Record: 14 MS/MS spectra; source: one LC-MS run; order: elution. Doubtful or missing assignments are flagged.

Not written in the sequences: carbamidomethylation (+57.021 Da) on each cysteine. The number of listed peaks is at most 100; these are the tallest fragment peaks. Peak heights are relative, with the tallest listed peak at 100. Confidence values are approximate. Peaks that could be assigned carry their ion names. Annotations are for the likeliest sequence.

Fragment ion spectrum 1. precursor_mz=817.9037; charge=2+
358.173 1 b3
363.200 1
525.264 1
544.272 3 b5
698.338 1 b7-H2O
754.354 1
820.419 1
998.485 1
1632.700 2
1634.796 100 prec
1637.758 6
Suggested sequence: KNDSVTAEAAAQSGASK
Estimated confidence: tentative

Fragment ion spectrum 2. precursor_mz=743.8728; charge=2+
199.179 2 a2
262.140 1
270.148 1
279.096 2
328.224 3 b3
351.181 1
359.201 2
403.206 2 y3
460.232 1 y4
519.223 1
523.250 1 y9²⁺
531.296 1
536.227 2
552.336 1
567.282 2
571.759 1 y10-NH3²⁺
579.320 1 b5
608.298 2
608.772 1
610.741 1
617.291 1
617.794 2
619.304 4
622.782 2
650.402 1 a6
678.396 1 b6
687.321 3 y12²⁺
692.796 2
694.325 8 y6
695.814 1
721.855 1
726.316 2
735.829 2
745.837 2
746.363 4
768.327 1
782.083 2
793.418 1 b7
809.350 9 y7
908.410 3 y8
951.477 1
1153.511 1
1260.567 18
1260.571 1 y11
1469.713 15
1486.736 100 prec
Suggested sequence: IITNHVDSFGNNR
Estimated confidence: firm
Monoisotopic mass: 1485.7324 Da
Share of listed intensity explained: 64%
Backbone bonds with an ion: 9 of 12
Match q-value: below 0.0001

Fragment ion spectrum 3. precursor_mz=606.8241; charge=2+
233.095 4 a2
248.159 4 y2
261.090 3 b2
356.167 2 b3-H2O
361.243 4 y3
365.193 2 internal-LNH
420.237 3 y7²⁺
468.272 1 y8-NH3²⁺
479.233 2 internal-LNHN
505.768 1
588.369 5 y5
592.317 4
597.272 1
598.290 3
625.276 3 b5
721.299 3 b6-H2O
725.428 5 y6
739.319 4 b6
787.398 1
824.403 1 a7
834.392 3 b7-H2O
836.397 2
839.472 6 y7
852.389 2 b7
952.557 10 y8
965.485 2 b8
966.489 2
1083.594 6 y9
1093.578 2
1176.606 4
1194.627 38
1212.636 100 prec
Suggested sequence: EMLNHNLITK
Estimated confidence: firm
Monoisotopic mass: 1211.6332 Da
Share of listed intensity explained: 75%
Backbone bonds with an ion: 8 of 9
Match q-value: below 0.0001

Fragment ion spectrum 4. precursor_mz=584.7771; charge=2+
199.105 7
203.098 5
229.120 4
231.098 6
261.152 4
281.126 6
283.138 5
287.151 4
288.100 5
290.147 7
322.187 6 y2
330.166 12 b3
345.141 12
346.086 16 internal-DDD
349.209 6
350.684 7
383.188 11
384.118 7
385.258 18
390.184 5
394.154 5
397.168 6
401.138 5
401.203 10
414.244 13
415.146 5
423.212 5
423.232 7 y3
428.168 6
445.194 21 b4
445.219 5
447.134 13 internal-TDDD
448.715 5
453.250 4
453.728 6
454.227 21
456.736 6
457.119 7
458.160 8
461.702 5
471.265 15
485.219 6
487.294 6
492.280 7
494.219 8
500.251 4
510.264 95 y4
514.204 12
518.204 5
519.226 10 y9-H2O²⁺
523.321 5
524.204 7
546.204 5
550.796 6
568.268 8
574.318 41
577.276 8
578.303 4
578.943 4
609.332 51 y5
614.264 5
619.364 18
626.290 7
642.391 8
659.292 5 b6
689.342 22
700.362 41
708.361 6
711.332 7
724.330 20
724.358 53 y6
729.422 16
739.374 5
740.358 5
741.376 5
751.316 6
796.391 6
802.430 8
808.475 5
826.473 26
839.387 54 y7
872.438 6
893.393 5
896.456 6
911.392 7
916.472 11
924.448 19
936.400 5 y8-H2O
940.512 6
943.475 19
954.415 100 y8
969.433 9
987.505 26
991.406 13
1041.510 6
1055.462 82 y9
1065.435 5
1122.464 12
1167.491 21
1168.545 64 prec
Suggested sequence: LTDDDVSTFR
Estimated confidence: firm
Monoisotopic mass: 1167.5408 Da
Share of listed intensity explained: 43%
Backbone bonds with an ion: 8 of 9
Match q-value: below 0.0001

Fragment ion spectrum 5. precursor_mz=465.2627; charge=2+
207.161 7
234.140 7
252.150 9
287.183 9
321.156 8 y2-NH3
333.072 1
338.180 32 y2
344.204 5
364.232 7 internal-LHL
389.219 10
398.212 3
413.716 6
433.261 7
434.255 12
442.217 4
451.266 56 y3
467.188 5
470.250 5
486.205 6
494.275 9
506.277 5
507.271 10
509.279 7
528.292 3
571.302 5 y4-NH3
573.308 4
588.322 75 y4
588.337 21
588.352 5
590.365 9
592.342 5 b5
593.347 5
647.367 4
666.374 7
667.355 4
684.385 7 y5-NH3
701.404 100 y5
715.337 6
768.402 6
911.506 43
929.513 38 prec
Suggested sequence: EVLHLYR
Estimated confidence: good
Monoisotopic mass: 928.5131 Da
Share of listed intensity explained: 58%
Backbone bonds with an ion: 4 of 6
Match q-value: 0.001

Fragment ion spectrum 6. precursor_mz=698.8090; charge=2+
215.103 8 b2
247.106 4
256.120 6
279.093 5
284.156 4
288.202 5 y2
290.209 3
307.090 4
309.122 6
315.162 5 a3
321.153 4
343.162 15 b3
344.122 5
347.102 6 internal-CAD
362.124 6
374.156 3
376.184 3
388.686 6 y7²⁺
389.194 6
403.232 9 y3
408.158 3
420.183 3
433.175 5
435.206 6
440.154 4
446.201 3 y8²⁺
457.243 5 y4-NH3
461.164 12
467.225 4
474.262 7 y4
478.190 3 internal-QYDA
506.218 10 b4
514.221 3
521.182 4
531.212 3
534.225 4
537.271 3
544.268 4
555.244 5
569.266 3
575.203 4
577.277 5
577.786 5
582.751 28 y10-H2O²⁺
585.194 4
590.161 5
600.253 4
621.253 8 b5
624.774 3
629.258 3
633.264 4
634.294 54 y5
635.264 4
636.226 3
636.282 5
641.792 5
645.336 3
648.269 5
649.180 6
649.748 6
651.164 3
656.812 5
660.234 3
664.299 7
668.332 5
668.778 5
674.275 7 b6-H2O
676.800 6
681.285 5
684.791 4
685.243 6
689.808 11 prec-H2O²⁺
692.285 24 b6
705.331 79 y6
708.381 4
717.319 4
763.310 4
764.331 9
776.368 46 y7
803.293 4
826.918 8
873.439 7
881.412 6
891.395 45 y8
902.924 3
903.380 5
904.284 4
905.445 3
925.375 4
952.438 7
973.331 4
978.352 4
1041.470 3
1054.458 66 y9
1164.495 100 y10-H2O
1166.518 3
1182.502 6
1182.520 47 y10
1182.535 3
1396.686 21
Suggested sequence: DVQYDAACADLR
Estimated confidence: firm
Monoisotopic mass: 1395.6089 Da
Share of listed intensity explained: 62%
Backbone bonds with an ion: 9 of 11
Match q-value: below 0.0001

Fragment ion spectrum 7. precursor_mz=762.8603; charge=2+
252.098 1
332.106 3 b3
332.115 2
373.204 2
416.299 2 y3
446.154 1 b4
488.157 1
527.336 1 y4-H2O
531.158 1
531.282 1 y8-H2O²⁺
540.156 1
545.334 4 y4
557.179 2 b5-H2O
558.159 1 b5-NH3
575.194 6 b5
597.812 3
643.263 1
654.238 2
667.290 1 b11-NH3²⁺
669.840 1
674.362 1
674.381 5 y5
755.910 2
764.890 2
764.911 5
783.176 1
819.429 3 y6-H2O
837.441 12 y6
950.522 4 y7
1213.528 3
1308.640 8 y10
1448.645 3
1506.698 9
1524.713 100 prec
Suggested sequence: SEDNEIYEELKR
Estimated confidence: firm
Monoisotopic mass: 1523.7104 Da
Share of listed intensity explained: 79%
Backbone bonds with an ion: 8 of 11
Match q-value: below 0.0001

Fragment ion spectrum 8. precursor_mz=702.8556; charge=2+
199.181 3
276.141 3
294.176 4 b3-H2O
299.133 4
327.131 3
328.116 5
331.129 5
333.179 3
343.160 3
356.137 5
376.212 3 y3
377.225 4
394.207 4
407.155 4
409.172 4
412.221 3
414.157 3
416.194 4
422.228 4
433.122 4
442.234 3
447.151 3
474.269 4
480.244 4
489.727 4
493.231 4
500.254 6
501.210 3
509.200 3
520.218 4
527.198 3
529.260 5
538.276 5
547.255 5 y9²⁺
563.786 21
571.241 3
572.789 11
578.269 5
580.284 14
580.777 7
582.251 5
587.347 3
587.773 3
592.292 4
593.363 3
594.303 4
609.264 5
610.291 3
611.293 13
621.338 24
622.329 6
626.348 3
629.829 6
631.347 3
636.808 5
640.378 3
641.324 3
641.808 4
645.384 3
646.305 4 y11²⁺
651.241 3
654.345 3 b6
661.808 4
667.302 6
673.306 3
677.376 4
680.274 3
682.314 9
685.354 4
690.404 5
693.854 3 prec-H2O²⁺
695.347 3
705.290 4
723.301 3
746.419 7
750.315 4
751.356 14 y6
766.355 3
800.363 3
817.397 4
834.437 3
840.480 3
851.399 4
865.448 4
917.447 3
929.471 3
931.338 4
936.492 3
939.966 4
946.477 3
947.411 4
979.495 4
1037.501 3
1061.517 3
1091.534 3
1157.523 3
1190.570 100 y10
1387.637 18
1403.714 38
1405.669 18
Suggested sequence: LTPDNIDM(+15.99)ITQK
Estimated confidence: good
Monoisotopic mass: 1403.6966 Da
Share of listed intensity explained: 22%
Backbone bonds with an ion: 5 of 11
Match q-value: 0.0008

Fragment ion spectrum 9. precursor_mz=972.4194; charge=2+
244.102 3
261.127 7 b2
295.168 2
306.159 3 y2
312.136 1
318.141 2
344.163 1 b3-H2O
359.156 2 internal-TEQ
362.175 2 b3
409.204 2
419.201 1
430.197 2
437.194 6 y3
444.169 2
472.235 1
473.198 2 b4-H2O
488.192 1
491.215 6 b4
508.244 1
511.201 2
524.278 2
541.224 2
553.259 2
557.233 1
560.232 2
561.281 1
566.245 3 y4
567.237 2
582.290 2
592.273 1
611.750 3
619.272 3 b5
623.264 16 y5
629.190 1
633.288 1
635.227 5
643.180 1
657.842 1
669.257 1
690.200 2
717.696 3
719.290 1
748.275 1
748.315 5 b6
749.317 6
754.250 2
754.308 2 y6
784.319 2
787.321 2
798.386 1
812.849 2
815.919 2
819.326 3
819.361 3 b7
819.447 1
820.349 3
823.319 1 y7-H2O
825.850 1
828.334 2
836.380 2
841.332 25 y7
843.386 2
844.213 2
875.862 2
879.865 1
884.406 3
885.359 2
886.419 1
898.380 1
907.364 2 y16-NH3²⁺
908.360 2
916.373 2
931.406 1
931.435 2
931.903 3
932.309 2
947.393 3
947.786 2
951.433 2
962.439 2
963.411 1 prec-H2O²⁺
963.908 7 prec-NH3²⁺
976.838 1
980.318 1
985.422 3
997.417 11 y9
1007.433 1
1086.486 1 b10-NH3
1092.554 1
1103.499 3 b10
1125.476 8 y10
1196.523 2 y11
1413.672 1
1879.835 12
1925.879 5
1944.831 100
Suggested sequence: IM(+15.99)TEQEAQGVSMGEMMR
Estimated confidence: firm
Monoisotopic mass: 1942.8257 Da
Share of listed intensity explained: 33%
Backbone bonds with an ion: 13 of 16
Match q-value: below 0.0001

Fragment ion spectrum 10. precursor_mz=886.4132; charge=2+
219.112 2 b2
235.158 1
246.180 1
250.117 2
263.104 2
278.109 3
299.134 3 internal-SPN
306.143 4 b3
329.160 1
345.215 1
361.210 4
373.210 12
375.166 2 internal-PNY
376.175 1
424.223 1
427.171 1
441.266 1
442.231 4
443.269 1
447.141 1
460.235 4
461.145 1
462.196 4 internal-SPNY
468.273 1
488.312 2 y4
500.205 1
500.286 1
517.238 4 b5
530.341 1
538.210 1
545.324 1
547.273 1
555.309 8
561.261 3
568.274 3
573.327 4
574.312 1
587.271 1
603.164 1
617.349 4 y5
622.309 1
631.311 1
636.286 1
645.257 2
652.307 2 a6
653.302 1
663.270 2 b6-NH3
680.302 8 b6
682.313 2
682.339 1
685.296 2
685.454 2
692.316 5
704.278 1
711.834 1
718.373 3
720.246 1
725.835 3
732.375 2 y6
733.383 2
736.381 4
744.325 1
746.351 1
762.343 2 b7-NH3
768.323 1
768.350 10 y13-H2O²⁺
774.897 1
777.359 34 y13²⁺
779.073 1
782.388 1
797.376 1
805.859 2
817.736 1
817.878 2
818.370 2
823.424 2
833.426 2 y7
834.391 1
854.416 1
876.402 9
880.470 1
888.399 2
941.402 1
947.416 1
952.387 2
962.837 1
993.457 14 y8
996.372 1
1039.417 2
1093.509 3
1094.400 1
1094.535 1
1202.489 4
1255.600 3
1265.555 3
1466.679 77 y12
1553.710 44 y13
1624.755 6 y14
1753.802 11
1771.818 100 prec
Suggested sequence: FASPNYVCTDEDILK
Estimated confidence: firm
Monoisotopic mass: 1770.8135 Da
Share of listed intensity explained: 65%
Backbone bonds with an ion: 10 of 14
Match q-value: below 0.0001

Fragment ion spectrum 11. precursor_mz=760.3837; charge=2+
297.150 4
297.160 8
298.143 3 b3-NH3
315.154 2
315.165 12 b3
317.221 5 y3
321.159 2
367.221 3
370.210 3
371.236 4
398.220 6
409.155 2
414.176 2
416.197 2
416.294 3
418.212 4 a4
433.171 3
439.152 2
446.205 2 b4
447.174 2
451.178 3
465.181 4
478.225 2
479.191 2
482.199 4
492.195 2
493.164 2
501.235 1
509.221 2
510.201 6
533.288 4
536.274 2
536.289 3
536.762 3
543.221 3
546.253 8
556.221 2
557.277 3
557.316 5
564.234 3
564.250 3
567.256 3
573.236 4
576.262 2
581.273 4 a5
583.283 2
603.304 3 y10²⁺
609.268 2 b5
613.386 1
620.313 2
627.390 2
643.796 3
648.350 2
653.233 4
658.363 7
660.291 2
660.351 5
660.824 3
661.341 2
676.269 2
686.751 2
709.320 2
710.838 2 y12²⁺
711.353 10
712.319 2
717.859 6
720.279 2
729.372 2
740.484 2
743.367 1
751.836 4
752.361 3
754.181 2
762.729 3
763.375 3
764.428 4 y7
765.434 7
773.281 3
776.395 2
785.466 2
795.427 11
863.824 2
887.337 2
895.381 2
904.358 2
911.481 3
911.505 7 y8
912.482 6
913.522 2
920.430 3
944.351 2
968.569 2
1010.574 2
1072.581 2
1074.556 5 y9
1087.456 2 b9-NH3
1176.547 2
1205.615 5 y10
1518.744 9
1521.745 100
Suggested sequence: VTNMYFNYAVVAK
Estimated confidence: good
Monoisotopic mass: 1518.7541 Da
Share of listed intensity explained: 14%
Backbone bonds with an ion: 6 of 12
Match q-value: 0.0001

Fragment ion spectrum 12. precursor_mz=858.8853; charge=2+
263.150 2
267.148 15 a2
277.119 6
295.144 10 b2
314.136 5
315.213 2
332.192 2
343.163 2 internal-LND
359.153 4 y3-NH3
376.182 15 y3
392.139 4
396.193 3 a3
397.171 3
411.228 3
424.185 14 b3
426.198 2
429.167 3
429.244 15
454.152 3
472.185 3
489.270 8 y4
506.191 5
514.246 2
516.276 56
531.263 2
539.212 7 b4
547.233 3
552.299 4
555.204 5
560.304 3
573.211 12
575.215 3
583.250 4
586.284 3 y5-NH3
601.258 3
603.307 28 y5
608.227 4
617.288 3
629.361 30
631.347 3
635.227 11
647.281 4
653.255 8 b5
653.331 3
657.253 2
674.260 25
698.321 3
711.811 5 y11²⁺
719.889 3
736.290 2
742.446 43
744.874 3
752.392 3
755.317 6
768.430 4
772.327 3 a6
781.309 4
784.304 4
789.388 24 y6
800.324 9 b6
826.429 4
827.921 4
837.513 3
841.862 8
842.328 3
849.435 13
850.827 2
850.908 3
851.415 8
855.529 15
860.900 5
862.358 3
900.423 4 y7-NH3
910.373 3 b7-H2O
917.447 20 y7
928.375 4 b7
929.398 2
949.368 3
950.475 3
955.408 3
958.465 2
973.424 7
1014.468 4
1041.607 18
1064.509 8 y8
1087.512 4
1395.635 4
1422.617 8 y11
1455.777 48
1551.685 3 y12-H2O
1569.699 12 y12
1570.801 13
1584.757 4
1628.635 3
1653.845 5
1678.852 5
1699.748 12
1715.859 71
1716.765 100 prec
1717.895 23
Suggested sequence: FFEDNFQWNLNDK
Estimated confidence: firm
Monoisotopic mass: 1715.7580 Da
Share of listed intensity explained: 34%
Backbone bonds with an ion: 10 of 12
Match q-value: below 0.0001

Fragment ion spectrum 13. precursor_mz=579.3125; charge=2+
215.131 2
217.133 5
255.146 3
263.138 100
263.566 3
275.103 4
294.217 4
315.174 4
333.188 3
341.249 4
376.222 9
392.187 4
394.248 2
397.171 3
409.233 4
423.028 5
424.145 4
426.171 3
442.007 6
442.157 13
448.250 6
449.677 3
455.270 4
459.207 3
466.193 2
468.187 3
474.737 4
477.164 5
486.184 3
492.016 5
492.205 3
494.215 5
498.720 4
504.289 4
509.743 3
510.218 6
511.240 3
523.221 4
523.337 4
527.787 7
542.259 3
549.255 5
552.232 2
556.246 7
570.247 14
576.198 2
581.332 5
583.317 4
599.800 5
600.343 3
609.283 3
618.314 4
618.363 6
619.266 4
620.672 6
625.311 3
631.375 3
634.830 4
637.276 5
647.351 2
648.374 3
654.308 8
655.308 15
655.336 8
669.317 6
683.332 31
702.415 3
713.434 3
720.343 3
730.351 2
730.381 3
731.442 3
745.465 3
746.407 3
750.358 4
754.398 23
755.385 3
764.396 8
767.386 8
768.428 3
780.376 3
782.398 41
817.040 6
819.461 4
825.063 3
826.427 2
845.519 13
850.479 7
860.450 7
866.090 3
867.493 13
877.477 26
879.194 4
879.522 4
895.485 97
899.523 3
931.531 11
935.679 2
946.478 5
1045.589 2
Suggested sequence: none found

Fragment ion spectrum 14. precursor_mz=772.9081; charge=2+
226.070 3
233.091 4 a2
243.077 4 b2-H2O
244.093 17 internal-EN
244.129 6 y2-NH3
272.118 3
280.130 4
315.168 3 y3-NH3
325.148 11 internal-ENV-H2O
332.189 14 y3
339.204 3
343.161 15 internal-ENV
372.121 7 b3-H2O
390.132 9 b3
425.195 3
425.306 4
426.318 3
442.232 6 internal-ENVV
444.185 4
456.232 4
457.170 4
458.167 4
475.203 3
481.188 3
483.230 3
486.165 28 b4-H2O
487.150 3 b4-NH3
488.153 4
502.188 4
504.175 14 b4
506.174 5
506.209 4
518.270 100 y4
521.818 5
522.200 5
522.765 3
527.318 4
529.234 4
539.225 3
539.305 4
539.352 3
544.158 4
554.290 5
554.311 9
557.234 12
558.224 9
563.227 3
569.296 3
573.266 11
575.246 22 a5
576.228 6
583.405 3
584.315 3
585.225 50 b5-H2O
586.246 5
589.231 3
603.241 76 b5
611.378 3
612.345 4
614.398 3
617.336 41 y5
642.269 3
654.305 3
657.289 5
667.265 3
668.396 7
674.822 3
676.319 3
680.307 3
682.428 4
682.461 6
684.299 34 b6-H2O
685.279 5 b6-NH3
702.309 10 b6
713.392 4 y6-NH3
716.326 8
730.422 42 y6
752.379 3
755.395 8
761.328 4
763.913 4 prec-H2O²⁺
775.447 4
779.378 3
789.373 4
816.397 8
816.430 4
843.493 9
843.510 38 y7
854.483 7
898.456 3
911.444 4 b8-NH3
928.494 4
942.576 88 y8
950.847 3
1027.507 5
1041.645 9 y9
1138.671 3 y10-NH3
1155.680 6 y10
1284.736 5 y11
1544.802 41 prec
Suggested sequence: EMENVVLLVWANK
Estimated confidence: firm
Monoisotopic mass: 1543.8069 Da
Share of listed intensity explained: 70%
Backbone bonds with an ion: 9 of 12
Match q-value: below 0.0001

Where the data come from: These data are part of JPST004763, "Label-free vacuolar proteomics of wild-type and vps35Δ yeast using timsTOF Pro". Organism(s): Saccharomyces cerevisiae. Isolated vacuoles digested with the iST kit; label-free DDA-PASEF on a timsTOF Pro; searched against UniProt yeast with PEAKS Studio X at 1% FDR. The sample: strain: BY4741; material: isolated vacuoles; genotype: vps35 deletion; time: stationary phase. Digestion of the proteins employed trypsin. Data were collected on timsTOF Pro.